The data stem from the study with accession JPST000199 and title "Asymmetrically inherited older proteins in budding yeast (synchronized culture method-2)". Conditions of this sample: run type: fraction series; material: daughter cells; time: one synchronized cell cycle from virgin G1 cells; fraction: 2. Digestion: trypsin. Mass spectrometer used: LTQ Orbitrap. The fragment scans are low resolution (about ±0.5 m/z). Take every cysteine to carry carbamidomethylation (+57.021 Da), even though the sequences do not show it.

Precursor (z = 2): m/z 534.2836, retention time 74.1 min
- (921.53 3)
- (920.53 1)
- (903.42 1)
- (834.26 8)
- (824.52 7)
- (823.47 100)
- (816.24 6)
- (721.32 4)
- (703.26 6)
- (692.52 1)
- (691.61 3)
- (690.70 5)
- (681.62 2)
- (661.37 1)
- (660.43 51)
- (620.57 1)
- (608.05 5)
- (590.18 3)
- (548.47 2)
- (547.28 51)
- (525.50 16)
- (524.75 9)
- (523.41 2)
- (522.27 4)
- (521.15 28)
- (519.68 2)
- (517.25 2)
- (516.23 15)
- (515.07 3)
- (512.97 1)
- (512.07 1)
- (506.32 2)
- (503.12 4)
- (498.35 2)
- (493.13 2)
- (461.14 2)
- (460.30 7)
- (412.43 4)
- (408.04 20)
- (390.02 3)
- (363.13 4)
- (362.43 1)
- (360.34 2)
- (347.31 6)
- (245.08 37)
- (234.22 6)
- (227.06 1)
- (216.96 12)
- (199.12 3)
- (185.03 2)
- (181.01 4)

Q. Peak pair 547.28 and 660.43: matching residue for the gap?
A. Gap of 113.15 observed, consistent with residue mass 113.08 for leucine or isoleucine (L/I).

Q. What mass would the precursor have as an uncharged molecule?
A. The expression (m/z − 1.00728) × 2 evaluates to 1066.553 Da.

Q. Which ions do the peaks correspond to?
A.
- 234.22: y2 +SK
- 347.31: y3 +I
- 460.30: y4 +I
- 547.28: y5 +S
- 660.43: y6 +I
- 823.47: y7 +Y
- 412.43: y7^2
- 245.08: b2 +DE
- 408.04: b3 +Y
- 521.15: b4 +I
- 721.32: b6 +SI
- 834.26: b7 +I
- 921.53: b8 +S
- 227.06: b2-18
- 390.02: b3-18
- 503.12: b4-18
- 590.18: b5-18
- 703.26: b6-18
- 903.42: b8-18
- 216.96: a2
- 525.50: prec-18^2
- 461.14: y4+i
- 522.27: b4+i
- 548.47: y5+i
- 661.37: y6+i
- 824.52: y7+i

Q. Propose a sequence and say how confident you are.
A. DEYISIISK
Probability: 99%

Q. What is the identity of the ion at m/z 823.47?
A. You are looking at y7 at m/z 823.47, which corresponds to the last 7 residues (YISIISK), charge 1+.

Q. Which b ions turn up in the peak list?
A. b2, b3, b4, b6, b7 and b8.